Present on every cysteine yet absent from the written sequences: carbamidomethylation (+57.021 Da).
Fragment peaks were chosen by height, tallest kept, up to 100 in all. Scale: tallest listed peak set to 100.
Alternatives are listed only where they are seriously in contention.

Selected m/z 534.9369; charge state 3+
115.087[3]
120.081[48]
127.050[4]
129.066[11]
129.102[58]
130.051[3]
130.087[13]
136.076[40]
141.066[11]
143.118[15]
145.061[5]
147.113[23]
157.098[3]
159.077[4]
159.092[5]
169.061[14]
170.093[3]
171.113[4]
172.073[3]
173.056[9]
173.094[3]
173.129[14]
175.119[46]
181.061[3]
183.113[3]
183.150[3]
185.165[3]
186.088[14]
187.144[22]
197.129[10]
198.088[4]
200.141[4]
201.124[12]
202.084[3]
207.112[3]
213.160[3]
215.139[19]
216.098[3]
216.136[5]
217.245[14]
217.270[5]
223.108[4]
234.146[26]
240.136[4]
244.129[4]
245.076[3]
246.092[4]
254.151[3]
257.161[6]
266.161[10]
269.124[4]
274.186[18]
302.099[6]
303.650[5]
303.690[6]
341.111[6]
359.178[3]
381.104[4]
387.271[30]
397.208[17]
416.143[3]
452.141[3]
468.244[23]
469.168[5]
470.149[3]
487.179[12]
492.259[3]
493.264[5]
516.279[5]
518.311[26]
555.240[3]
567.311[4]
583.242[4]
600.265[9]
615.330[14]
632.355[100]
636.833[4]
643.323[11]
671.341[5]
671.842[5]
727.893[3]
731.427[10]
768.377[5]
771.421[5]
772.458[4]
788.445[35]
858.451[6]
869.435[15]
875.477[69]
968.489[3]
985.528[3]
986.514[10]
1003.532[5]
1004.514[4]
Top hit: ANGDELQSGVNMLVR
Conf.: confident, 99%
Chemical formula: C65H111N21O24S | Precursor mass error: +3.6 ppm | Share of listed intensity explained: 54% | Bonds covered: 11 of 14 | From protein: DNA-directed RNA polymerase subunit beta (rpoB, Q8DS46) | Taxon: Streptococcus mutans | Neutral mass: 1601.789 Da | Stretches of unproven order: A1-N2, G3-E5
Fragment matches:
- 127.05: int(SG-H2O)
- 129.10: int(GV-CO)
- 145.06: int(SG)
- 157.10: int(GV)
- 169.06: b2-NH3
- 172.07: int(NG)
- 173.06: int(GD)
- 175.12: y1
- 185.17: int(LV-CO)
- 186.09: b2
- 198.09: int(QS-H2O)
- 213.16: int(LV)
- 216.10: int(QS)
- 244.13: int(SGV)
- 245.08: int(DE)
- 246.09: int(NM)
- 257.16: y2-NH3
- 274.19: y2
- 302.10: int(GDE)
- 341.11: b4-NH3
- 387.27: y3
- 416.14: int(NGDE)
- 469.17: b5-H2O
- 470.15: b5-NH3
- 487.18: b5
- 493.26: y9-H2O++
- 518.31: y4
- 583.24: b6-NH3
- 600.27: b6
- 615.33: y5-NH3
- 632.36: y5
- 671.84: y12-H2O++
- 731.43: y6
- 771.42: y7-NH3
- 788.45: y7
- 858.45: y8-NH3
- 875.48: y8
- 985.53: y9-H2O
- 986.51: y9-NH3
- 1003.53: y9
Probable second peptide in the scan: HKLYKDSEATVSLLTITSNVAYSK, charge 5, m/z 534.49; its peaks: y1 147.11, y2 234.15, b2 266.16, y3 397.21, y4 468.24, y5 567.31, y8 869.44

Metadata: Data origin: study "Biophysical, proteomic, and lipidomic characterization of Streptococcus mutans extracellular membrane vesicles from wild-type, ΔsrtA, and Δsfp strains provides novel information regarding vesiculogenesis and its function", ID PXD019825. Species of origin: Streptococcus mutans serotype C. Sample conditions: material: cytoplasmic membrane; medium: Terleckyj defined medium; genotype: wild type. Protease used: trypsin. The spectra were recorded on Q Exactive HF.